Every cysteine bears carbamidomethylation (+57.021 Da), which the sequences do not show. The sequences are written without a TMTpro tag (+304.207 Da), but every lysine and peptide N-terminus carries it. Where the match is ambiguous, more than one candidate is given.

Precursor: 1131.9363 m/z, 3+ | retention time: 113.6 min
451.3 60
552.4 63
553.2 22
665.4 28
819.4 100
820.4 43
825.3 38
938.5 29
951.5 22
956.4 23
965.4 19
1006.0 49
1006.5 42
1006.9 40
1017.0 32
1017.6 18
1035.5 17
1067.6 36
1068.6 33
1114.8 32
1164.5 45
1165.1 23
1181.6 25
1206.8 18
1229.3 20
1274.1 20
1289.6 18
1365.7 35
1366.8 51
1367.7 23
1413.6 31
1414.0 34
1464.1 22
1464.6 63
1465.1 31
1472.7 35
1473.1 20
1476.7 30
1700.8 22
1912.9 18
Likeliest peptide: IQCLPPSQDEEVQTVGQIELCLTK [high]
Mods: only the fixed ones | Chemical formula: C134[13C]14H247N33[15N]4O48S2 | Calculated mass: 3392.7817 Da | Error: +1.6 ppm | Intensity explained: 50% | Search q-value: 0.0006 | Measured neutral mass: 3392.787 Da | Order taken from the database: I1-L4, P5-E10, E11-V12, Q13-T14, G16-I18
What each peak is: y1 451.3, y2 552.4, y2 isotope 553.2, y3 665.4, b4 819.4, b4 isotope 820.4, y4 825.3, y5 938.5, b14-H2O++ 956.4, b14++ 965.4, b15-H2O++ 1006.0, y6 1067.6, b18++ 1164.5, y9 1365.7, b10 1472.7, b12 1700.8, b14-NH3 1912.9

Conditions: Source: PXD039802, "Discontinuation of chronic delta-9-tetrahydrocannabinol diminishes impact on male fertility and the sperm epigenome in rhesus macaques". Material from Macaca mulatta was analysed. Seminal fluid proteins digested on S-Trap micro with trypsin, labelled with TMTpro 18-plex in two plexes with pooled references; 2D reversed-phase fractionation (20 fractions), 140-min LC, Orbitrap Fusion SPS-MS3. Experimental condition: run type: fraction series; material: seminal fluid; mixed conditions: pre-THC, moderate THC, heavy THC and post-discontinuation samples plus pooled reference. Protein digestion was performed with trypsin. Tandem mass spectra were obtained on Orbitrap Fusion. MS2 resolution: low (0.5 m/z tolerance).